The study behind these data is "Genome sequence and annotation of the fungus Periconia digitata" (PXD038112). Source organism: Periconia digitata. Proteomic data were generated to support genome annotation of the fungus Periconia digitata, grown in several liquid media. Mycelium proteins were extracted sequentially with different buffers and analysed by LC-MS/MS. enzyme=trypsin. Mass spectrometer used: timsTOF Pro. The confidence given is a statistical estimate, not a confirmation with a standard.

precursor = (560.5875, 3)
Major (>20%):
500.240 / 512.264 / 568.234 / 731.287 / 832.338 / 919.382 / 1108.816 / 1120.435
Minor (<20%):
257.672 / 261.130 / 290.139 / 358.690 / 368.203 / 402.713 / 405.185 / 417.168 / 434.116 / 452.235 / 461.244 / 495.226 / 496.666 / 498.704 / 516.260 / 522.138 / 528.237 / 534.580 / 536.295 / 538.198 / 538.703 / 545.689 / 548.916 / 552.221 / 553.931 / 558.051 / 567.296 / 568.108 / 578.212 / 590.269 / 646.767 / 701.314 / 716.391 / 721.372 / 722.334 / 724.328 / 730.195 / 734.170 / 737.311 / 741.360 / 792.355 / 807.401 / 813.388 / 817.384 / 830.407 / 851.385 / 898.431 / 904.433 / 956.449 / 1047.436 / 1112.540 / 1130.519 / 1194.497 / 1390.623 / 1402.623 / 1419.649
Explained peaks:
568.23  y4
701.31  y11-H2O++
724.33  internal-PFQSTY
731.29  y5
830.41  b7-H2O
832.34  y6
919.38  y7
1047.44  y8
1112.54  b9
1194.50  y9
1390.62  b11
1402.62  y11-NH3
1419.65  y11
Assignment: PYKPFQSTYYDDR
Match confidence: high
Chemical formula: C78H106N18O24 | Calculated monoisotopic mass: 1678.7627 Da | Share of listed intensity explained: 37% | Protein: Cytochrome c oxidase assembly factor 3 (PDIGIT_LOCUS5515, A0A9W4UAS9) | Protein's organism: Periconia digitata | Neutral mass: 1678.741 Da